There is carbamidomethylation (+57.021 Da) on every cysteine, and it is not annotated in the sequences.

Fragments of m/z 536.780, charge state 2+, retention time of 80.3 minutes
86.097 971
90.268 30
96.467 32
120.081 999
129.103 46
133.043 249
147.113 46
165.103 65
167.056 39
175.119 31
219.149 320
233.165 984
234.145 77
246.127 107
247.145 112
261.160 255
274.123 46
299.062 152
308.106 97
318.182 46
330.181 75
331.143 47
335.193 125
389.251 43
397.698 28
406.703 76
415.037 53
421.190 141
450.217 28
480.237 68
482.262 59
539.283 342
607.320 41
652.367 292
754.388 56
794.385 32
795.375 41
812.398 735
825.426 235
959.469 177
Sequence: LFCIGFTSK (confidence 99%)
Modified residues: only the fixed ones
Elemental formula: C50H77N11O13S
Monoisotopic mass: 1071.5423 Da
Bond coverage: 8 of 8
Measured neutral mass: 1071.545 Da
Peak identities: 86.097 (Imm-L/I), 120.081 (Imm-F), 129.103 (y1-H2O), 133.043 (Imm-C(cam)), 147.113 (y1), 233.165 (a2), 234.145 (y2), 246.127 (int CI-CO), 261.160 (b2), 274.123 (int CI), 308.106 (int FC), 318.182 (int IGF), 331.143 (int CIG), 335.193 (y3), 397.698 (y7-H2O²⁺), 406.703 (y7²⁺), 421.190 (b3), 480.237 (y8²⁺), 482.262 (y4), 539.283 (y5), 652.367 (y6), 794.385 (y7-H2O), 795.375 (y7-NH3), 812.398 (y7), 959.469 (y8)

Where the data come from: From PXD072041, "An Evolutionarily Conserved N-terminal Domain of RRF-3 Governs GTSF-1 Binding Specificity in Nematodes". Species listed for the study: Caenorhabditis briggsae and Pristionchus pacificus. Sample details: material: whole animals (gravid adults); genotype: wild type; treatment: IgG control (rabbit IgG); time: adult; extract: immunoprecipitation. Cleavage enzyme: trypsin. Setup: Q Exactive Plus, HCD.